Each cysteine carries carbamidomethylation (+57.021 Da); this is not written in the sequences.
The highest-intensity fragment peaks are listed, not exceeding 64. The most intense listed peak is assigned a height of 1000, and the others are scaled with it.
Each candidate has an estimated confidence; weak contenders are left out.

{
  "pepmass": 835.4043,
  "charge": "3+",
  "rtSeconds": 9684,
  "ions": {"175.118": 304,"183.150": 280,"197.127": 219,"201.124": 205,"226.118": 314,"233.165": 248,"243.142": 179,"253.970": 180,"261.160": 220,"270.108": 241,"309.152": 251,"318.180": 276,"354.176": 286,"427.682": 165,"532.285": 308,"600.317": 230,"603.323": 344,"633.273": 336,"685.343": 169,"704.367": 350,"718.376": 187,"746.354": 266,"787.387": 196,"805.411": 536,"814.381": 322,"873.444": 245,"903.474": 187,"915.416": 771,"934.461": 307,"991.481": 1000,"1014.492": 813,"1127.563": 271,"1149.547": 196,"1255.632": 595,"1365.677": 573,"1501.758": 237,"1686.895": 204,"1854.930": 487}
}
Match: YGFWTLPAGFMEIGETTAQAASR, probability 90%
Modifications: none
Chemical formula: C114H166N28O34S
Precursor error: +2.7 ppm
Explained intensity: 30%
Backbone bonds with an ion: 7 of 22
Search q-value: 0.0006
Protein match: NUDIX hydrolase (Rmet_1217, Q1LP23)
Residues: 62-84
Protein's organism: Cupriavidus metallidurans
Observed mass: 2503.191 Da
Order taken from the database: Y1-I13, Q19-S22
Interpreted peaks: 175.118 = y1, 532.285 = y5, 603.323 = y6, 704.367 = y7, 805.411 = y8, 934.461 = y9, 991.481 = y10, 226.118 = PAG internal, 633.273 = PAGFME internal

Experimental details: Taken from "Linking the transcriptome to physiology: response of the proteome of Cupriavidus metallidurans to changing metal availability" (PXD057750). Biological source: Cupriavidus metallidurans CH34. Sample conditions: medium: Tris-buffered mineral salt medium with sodium gluconate. Cleavage enzyme: trypsin. The peptide ions were fragmented by HCD; the mass spectrometer was Orbitrap Exploris 480.